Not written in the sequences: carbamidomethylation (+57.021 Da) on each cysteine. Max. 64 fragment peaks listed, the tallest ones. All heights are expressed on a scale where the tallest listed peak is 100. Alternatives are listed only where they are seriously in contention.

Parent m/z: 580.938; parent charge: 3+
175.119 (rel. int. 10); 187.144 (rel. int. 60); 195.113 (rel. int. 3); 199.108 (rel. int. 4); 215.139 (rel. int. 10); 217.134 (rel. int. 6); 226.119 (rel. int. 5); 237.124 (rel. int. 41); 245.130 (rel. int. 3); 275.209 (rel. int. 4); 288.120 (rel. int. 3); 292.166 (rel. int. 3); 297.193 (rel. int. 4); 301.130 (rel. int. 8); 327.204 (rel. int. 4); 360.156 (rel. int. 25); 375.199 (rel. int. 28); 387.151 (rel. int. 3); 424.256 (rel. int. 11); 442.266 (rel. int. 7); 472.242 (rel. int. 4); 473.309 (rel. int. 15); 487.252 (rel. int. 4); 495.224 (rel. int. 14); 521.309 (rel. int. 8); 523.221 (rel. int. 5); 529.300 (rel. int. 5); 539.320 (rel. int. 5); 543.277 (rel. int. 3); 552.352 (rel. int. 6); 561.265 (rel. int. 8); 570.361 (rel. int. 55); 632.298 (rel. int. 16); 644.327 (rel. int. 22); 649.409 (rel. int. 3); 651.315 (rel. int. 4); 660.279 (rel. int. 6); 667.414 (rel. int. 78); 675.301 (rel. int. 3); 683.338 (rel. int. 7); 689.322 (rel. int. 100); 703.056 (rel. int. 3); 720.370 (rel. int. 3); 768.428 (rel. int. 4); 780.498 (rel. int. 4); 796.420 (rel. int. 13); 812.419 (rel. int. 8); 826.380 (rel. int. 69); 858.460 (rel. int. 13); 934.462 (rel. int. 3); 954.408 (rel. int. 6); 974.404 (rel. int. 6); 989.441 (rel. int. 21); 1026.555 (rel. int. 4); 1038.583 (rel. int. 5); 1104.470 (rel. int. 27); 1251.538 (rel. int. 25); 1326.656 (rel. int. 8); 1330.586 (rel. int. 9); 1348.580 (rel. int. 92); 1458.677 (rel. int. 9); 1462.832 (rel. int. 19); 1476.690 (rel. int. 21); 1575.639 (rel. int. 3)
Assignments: y1 +R (175.12), y3 +AE (375.20), y5 +AD (561.27), y6 +A (632.30), y7 +G (689.32), y8 +H (826.38), y9 +Y (989.44), y9^2 (495.22), y10 +D (1104.47), y11 +F (1251.54), y12 +P (1348.58), y13 +K (1476.69), y12-18 (1330.59), y13-18 (1458.68), b12-17^2 (675.30), a2 (237.12), PF-28 internal (217.13), PF internal (245.13), YK internal (292.17), YH internal (301.13), PFD internal (360.16), ADAE internal (387.15), PFDY internal (523.22), PFDYH internal (660.28)
Assignment: TYKPFDYHGAADAER
Confidence in the match: 99%
Monoisotopic mass: 1739.7903 Da; Intensity explained: 56%; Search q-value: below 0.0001; Protein match: Pyruvate:ferredoxin (Flavodoxin) oxidoreductase (nifJ, A0AAE6IUL6); Position in protein: 257-271; Neutral mass: 1739.792 Da

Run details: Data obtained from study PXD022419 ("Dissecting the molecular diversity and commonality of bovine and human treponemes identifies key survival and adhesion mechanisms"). The sample: organism: Treponema phagedenis; material: cell pellet. The proteins were cleaved with trypsin. Tandem mass spectra were obtained on Q Exactive.